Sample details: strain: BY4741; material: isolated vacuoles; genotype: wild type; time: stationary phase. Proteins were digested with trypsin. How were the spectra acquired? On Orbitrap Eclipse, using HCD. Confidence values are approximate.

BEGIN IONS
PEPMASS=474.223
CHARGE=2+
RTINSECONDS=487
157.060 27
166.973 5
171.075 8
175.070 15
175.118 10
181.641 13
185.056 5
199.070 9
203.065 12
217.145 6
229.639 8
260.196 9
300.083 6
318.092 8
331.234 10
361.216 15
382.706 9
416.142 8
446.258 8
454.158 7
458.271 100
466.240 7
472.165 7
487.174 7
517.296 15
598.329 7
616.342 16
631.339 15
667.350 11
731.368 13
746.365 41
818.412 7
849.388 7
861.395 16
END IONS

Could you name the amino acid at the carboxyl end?
The residue is arginine (R).

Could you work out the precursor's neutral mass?
Take the m/z, subtract 1.00728, multiply what remains by 2, and you get 946.431 Da.

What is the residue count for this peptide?
A total of 9 residues.

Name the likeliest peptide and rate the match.
ESDGTPSVR [high]

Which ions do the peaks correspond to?
y1 = 175.118; y3 = 361.216; y4 = 458.271; y4++ = 229.639; y6 = 616.342; y7 = 731.368; y8 = 818.412; y6-H2O = 598.329; b2-H2O = 199.070; b5-H2O = 472.165
Probable co-eluting peptide: SDDNADALK [z=2] - b2 = 203.065; y2 = 260.196; b3 = 318.092; y3 = 331.234; y4 = 446.258; y5 = 517.296; y6 = 631.339; y7 = 746.365; y8 = 861.395